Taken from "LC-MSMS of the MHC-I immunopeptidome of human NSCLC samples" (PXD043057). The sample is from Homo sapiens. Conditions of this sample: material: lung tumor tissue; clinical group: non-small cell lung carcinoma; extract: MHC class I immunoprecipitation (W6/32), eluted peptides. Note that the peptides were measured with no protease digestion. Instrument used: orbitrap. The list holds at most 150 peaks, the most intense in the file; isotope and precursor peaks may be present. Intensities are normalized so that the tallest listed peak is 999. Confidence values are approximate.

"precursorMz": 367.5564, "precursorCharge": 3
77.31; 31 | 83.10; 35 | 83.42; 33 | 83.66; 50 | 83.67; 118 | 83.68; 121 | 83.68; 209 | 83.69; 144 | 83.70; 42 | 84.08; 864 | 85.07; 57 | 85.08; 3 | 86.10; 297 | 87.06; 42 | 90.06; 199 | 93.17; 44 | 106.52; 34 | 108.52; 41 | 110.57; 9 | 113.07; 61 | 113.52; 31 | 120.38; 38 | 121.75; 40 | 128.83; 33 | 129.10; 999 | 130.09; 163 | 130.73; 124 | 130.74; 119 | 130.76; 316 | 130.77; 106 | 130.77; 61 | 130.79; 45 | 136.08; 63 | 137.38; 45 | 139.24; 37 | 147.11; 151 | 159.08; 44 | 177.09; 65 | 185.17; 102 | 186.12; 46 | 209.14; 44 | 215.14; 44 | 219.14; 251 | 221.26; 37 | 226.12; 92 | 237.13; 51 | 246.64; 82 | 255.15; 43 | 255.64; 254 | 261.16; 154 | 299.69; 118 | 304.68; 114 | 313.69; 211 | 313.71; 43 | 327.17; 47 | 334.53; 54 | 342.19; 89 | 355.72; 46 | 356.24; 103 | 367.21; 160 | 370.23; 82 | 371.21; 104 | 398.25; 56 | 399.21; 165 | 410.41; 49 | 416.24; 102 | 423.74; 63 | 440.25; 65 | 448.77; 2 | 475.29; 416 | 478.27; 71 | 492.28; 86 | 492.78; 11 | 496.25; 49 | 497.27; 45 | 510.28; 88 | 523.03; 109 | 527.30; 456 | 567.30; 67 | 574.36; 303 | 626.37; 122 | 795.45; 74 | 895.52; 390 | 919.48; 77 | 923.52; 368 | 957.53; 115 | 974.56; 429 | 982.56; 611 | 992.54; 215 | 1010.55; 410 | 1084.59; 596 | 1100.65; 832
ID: RANGKVITNK (99%)
PTMs: none; Molecular formula: C46H85N17O14; Calculated monoisotopic mass: 1099.6462 Da; Bonds covered: 7 of 9; Source protein: Microfibrillar-associated protein 1 (MFAP1, P55081); Residues: 320-329; Observed mass: 1099.647 Da; Residues whose order the peaks leave open: R1-N3
Peak labels:
imm K-NH3: 84.08
imm K-NH3 isotope: 85.08
imm L/I: 86.10
imm N: 87.06
y1-H2O: 129.10
y1-NH3: 130.09
y1: 147.11
b5-H2O²⁺: 255.15
b5-NH3²⁺: 255.64
y2: 261.16
b6-H2O²⁺: 304.68
b6²⁺: 313.69
b3: 342.19
b7²⁺: 370.23
a4: 371.21
b4: 399.21
y4: 475.29
b5-NH3: 510.28
b5: 527.30
y5: 574.36
b6: 626.37
precursor: 1100.65